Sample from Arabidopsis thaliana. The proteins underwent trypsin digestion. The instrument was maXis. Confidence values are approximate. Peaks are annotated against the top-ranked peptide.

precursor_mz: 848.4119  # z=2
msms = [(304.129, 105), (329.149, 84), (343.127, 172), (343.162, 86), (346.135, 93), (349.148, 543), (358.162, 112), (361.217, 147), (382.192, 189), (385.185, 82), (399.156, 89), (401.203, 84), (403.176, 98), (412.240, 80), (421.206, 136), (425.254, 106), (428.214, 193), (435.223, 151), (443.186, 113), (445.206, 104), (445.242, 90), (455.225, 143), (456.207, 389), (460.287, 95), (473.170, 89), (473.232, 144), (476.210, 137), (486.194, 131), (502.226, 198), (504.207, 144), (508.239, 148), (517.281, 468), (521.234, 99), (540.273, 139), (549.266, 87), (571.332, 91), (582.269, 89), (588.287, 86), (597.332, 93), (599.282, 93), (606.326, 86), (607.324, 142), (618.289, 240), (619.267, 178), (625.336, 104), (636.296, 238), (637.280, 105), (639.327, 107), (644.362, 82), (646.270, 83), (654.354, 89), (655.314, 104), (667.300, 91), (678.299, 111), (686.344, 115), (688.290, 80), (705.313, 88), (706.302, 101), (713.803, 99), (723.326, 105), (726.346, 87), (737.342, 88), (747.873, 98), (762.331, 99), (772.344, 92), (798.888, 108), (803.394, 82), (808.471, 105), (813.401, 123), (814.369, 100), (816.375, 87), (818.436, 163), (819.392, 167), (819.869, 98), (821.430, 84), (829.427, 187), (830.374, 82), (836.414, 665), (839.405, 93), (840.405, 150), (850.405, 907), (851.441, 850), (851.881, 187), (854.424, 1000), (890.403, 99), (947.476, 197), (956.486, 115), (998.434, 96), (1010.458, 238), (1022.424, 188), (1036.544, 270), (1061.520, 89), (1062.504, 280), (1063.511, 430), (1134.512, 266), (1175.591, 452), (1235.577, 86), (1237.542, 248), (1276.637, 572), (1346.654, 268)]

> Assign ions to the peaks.
361.217: y3 +VSR; 460.287: y4 +V; 818.436: y8; 947.476: y9 +E; 1062.504: y10 +D; 1175.591: y11 +L; 1276.637: y12 +T; 747.873: y14^2 +FA; 349.148: b3 +SNF; 521.234: b5 +AT; 401.203: y8-NH3^2; 504.207: b5-NH3; 839.405: parent-H2O^2

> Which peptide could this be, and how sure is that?
SNFATLDEDSGVVVSR
Match probability: 99%

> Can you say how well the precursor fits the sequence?
m/z (calc) = 848.4128; error = -1.1 ppm.

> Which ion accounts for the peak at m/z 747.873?
The peak at m/z 747.873 comes from y14^2, that is, the last 14 residues (FATLDEDSGVVVSR), charge 2+.